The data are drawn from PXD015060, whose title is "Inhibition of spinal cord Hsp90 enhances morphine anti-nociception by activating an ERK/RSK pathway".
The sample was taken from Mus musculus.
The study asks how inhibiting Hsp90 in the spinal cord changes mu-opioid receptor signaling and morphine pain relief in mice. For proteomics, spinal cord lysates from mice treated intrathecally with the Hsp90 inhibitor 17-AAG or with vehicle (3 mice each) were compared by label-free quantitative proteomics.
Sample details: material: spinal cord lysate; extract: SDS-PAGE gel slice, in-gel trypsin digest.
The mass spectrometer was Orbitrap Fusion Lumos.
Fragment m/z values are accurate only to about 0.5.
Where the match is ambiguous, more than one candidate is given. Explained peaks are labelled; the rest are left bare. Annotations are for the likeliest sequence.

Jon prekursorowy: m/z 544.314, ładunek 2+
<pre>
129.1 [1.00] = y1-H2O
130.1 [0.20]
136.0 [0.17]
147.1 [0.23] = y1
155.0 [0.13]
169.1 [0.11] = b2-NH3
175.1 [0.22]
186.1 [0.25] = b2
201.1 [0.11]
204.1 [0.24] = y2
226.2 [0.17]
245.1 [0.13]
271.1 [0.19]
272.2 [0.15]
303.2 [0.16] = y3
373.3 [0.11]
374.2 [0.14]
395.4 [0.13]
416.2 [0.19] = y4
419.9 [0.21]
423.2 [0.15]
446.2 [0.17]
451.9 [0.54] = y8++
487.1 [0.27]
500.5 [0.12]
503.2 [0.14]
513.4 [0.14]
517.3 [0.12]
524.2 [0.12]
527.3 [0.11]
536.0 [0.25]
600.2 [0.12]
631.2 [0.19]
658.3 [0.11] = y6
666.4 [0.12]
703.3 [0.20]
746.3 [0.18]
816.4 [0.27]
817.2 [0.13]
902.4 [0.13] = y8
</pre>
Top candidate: GKPM(+15.99)ELIVGK
Confidence: 99%
Modified residues: oxidation on M4
Elemental formula: C48H86N12O14S
Share of listed intensity explained: 38%
Backbone bonds with an ion: 6 of 9